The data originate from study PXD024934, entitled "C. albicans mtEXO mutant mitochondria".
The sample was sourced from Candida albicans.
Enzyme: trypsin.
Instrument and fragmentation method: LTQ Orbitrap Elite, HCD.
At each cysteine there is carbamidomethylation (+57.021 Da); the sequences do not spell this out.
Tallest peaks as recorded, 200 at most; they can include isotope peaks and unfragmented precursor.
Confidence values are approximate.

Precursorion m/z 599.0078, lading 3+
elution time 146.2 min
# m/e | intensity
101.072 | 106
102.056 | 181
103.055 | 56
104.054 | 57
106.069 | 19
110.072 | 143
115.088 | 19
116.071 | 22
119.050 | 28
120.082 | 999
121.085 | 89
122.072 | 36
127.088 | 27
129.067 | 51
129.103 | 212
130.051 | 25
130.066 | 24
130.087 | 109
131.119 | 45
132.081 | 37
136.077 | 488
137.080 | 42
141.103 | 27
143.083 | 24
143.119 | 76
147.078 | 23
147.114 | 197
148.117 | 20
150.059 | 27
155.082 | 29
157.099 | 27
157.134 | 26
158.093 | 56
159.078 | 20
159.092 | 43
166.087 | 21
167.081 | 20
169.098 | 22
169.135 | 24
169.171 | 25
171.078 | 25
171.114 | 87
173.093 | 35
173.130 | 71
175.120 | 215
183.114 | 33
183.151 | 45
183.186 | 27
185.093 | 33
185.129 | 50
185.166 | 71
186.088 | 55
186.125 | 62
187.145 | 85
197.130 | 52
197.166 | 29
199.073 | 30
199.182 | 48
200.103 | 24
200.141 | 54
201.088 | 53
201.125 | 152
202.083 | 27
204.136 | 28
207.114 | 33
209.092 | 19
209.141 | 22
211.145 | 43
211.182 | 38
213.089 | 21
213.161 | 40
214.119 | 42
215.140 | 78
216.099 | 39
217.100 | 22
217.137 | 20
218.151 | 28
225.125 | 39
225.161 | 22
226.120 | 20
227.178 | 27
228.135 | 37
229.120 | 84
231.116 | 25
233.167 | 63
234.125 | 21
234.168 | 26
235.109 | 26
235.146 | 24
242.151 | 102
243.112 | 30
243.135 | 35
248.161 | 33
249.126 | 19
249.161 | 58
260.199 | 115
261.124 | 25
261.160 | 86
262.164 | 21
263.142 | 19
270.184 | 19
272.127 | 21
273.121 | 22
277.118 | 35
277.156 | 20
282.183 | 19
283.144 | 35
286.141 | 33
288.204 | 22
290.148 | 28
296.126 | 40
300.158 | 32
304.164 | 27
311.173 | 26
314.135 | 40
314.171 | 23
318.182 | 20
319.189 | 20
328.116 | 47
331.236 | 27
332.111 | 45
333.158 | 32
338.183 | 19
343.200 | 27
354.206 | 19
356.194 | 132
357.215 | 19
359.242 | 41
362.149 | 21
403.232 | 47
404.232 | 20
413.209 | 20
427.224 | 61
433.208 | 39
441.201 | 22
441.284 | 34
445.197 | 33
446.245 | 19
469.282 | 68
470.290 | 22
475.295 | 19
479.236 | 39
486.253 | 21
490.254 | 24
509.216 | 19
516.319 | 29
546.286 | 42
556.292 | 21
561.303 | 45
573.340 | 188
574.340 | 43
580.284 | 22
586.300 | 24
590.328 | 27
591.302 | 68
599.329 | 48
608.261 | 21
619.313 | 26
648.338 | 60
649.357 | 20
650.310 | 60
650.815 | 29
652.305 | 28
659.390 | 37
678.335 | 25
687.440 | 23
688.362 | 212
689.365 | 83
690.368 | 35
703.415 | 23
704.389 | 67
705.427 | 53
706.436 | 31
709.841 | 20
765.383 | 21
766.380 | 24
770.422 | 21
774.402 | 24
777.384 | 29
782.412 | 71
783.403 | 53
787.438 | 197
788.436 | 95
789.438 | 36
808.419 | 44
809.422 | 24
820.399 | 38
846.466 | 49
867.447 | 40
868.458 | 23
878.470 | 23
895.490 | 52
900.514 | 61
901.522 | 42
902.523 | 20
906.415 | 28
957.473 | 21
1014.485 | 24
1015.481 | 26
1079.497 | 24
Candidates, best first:
* LQNIPSEILVDGILDR: high, 99%
PTMs: none
Chemical formula: C79H135N21O26
Calculated mass: 1793.9887 Da
Precursor mass error: +7.2 ppm
Share of listed intensity explained: 22%
Bonds covered: 12 of 15
Source protein: DNA-directed RNA polymerase I subunit (CAALFM_C201070WA, Q5AD50)
Location: 266-281
Observed mass: 1794.002 Da
Ions assigned: 101.072 immonium Q | 102.056 immonium E | 158.093 y1-NH3 | 175.120 y1 | 225.125 b2-NH3 | 242.151 b2 | 273.121 y2-NH3 | 290.148 y2 | 338.183 b3-H2O | 356.194 b3 | 403.232 y3 | 404.232 y3 M+1 | 441.284 a4 | 469.282 b4 | 470.290 b4 M+1 | 516.319 y4 | 573.340 y5 | 574.340 y5 M+1 | 688.362 y6 | 689.365 y6 M+1 | 690.368 y6 M+2 | 765.383 b7-NH3 | 782.412 b7 | 787.438 y7 | 788.436 y7 M+1 | 789.438 y7 M+2 | 878.470 b8-NH3 | 895.490 b8 | 900.514 y8 | 901.522 y8 M+1 | 902.523 y8 M+2